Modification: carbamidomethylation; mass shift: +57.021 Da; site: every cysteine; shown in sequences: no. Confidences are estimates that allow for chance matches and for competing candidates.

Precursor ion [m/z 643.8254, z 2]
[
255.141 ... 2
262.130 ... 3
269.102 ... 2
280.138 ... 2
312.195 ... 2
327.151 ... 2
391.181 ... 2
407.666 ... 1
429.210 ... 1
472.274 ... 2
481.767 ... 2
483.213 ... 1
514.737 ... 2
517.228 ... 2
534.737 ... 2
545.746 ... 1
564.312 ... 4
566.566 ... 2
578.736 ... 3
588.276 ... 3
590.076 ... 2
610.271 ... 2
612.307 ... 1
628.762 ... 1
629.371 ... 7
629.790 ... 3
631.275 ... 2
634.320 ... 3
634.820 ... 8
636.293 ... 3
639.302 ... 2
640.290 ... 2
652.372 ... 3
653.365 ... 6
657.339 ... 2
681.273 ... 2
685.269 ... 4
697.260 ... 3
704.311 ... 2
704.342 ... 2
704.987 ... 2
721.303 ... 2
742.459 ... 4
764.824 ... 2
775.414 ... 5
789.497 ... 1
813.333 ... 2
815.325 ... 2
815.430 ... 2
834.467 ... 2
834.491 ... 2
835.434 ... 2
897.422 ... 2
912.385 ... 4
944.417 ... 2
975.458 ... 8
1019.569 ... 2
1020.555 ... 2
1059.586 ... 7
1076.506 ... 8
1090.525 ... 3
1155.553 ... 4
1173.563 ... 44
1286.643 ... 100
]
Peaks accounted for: 1286.643 [p], 1173.563 [y9], 634.820 [p-H2O++], 1076.506 [y8], 975.458 [y7], 1155.553 [y9-H2O], 685.269 [internal PTCYY], 652.372 [y5], 472.274 [y4-NH3], 815.430 [y6], 312.195 [b3]
Peptide candidates:
* LPTCYYQTLK [confident]
Mods: only the fixed ones
Theoretical neutral mass: 1285.6377 Da
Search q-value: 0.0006
Precursor neutral mass: 1285.636 Da

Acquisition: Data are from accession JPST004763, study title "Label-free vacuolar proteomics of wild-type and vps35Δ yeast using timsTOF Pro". The sample is from Saccharomyces cerevisiae. Sample details: strain: BY4741; material: isolated vacuoles; genotype: vps35 deletion; time: stationary phase. The peptides result from digestion with trypsin. Acquisition instrument: timsTOF Pro.